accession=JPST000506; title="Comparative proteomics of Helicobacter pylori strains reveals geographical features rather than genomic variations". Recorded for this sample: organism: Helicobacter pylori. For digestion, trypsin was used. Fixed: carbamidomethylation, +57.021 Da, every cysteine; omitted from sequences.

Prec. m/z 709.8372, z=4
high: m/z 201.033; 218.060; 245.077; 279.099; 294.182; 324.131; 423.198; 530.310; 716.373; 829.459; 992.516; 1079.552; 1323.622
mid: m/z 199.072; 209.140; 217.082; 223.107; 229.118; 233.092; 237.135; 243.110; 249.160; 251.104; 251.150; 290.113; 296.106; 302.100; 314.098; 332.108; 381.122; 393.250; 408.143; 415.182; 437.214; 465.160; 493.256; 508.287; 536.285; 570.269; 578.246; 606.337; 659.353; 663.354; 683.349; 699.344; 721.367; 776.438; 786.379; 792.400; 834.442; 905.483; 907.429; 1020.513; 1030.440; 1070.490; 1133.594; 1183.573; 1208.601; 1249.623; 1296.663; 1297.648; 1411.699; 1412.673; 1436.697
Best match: GCYDEGIIHNQLLDESYLGEHVFK (0.99)
Mods: only the fixed ones; Chemical formula: C126H186N32O41S; Intensity explained: 72%; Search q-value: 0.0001; Protein: Isoleucine--tRNA ligase (ileS, P56456); Position in protein: 352-375; Species: Helicobacter pylori; Observed mass: 2835.320 Da; Order taken from the database: G1-C2, D4-L12, F23-K24
Peaks accounted for: 199.072 [int(ES-H2O)], 209.140 [int(HV-CO)], 217.082 [int(ES)], 218.060 [b2], 223.107 [int(SY-CO)], 229.118 [int(LD)], 233.092 [int(SY-H2O)], 237.135 [int(HV)], 243.110 [int(NQ)], 245.077 [int(DE)], 251.104 [int(SY)], 251.150 [int(IH)], 279.099 [int(YD)], 294.182 [y2], 302.100 [int(DEG)], 314.098 [int(DES-H2O)], 324.131 [int(GEH)], 332.108 [int(DES)], 381.122 [b3], 393.250 [y3], 408.143 [int(YDE)], 415.182 [int(DEGI)], 423.198 [int(GEHV)], 437.214 [int(LGEH)], 465.160 [int(YDEG)], 493.256 [int(IHNQ)], 530.310 [y4], 659.353 [y5], 699.344 [y6-NH3], 716.373 [y6], 829.459 [y7], 992.516 [y8], 1079.552 [y9], 1208.601 [y10], 1323.622 [y11], 1436.697 [y12]